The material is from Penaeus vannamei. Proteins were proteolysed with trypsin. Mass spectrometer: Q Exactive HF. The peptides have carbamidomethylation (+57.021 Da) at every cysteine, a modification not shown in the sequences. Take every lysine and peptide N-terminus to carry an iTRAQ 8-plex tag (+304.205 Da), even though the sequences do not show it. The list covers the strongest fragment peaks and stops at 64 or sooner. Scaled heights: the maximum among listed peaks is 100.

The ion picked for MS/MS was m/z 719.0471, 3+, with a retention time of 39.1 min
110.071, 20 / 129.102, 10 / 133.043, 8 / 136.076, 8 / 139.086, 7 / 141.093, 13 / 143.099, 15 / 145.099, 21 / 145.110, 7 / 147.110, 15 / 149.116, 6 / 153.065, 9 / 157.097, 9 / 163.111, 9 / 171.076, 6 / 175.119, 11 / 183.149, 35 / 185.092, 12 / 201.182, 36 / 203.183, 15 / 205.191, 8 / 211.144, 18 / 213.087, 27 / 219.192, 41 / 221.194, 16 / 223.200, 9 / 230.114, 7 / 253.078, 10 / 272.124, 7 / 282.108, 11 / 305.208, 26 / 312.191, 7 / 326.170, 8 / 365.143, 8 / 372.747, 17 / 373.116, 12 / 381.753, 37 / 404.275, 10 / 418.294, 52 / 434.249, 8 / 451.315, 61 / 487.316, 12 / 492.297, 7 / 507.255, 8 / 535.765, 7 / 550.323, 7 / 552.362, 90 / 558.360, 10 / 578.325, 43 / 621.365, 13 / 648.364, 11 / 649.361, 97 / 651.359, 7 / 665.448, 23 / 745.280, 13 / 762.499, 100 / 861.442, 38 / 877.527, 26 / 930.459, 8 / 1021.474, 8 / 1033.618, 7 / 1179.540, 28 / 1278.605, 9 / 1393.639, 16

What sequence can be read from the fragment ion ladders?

Precursor record: m/z 719.0471 | charge 3+ | neutral mass 2154.119 Da.

y series from the C-terminal end, starting value H2O + H+ (19.018):
y1 451.315: +432.297 = K(+304.21)
y2 552.362: +101.047 = T
y3 665.448: +113.086 = L/I
y4 762.499: +97.051 = P
y5 877.527: +115.028 = D
y 1033.618: +156.091 = a gap that could be R, or G + V
The gap from the last y ion to the whole peptide (MH+) is 1121.51, which corresponds to an open gap

b ladder as read from the N-terminus, with a proton (1.007) as the base:
b1 418.294: +417.287 = L/I with the terminal +304.21
b2 578.325: +160.031 = C(+57.02)
b3 649.361: +71.036 = A
b5 861.442: +212.081 = a gap that could be D + P
b6 1021.474: +160.032 = C(+57.02)
b8 1179.540: +158.066 = a gap that could be A + S, or G + T
b9 1278.605: +99.065 = V
b10 1393.639: +115.034 = D

The complement of y 1033.618 lies 101.04 from b 1021.474: T
The complement of y 1033.618 lies 57.02 from b 1179.540: G

Combined: LCA(212.081 Da)CTGVDPLTK. These steps give only the mass of each gap. Leu and Ile weigh the same, so both are written L.

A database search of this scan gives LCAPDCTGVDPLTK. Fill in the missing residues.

212.081 Da is PD, whose residues add up to 212.080.
Calculated mass 2154.127 Da; observed 2154.119 Da.

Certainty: 99%
Fragment ions:
129.102  internal GV-CO
133.043  Imm-C(cam)
157.097  internal GV
183.149  internal PL-CO
185.092  internal PD-CO
211.144  internal PL
213.087  internal PD
272.124  internal GVD
312.191  internal PLT
326.170  internal DPL
372.747  y4-H2O^2
373.116  internal PDC
381.753  y4^2
418.294  b1
451.315  y1
550.323  a2
552.362  y2
578.325  b2
621.365  a3
649.361  b3
665.448  y3
762.499  y4
861.442  b5
877.527  y5
1021.474  b6
1033.618  y7
1179.540  b8
1278.605  b9
1393.639  b10